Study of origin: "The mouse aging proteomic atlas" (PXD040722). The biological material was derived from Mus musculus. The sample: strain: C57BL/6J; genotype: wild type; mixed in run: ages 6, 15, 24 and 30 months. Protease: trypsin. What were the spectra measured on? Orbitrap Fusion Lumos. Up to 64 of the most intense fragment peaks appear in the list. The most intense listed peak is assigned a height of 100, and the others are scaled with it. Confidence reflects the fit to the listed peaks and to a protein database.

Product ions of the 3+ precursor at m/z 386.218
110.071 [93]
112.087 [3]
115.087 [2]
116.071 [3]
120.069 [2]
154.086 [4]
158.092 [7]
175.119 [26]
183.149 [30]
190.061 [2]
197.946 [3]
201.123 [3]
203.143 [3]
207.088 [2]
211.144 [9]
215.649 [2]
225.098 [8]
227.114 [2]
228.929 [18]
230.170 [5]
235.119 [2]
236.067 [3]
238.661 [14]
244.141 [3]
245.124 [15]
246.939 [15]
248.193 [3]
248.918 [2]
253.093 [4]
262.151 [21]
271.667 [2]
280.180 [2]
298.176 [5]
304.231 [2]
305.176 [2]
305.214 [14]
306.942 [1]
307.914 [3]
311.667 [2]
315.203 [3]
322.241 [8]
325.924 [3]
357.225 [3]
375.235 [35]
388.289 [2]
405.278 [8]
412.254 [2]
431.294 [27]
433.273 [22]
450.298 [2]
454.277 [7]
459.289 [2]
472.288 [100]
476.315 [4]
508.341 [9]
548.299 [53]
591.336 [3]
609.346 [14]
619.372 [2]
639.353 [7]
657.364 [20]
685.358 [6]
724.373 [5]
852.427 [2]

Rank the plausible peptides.
1. (tmtpro)-QDHPISR, near certain, 99%

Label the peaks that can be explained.
110.071 (imm H), 112.087 (imm R-NH3), 158.092 (y1-NH3), 175.119 (y1), 183.149 (int. PI-CO), 201.123 (int. IS), 211.144 (int. PI), 225.098 (int. DH-CO), 235.119 (int. HP), 244.141 (y2-H2O), 245.124 (y2-NH3), 253.093 (int. DH), 262.151 (y2), 298.176 (int. PIS), 305.176 (y5^2+), 305.214 (cleaved tag), 357.225 (y3-H2O), 375.235 (y3), 405.278 (a1), 433.273 (b1), 454.277 (y4-H2O), 472.288 (y4), 548.299 (b2), 591.336 (y5-H2O), 609.346 (y5), 657.364 (a3), 685.358 (b3), 724.373 (y6)

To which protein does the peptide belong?
2-oxoisovalerate dehydrogenase subunit alpha, mitochondrial (Bckdha, P50136), residues 354 to 360.